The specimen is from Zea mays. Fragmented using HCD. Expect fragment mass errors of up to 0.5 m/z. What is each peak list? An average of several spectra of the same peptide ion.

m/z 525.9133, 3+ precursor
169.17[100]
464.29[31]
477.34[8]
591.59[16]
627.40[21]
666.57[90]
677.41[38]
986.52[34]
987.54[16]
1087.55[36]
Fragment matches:
| m/z | ion |
|---|---|
| 677.41 | y6 |
| 986.52 | y9 +GDH |
| 1087.55 | y10 +T |
| 666.57 | y12^2 +ML |
| 987.54 | y9 isotope |
Putative peptide: IMMLTGDHESSAQR (confidence 0.90)
Formula: C63H106N20O23S2
Calculated mass: 1574.7181 Da
Backbone bonds with an ion: 4 of 13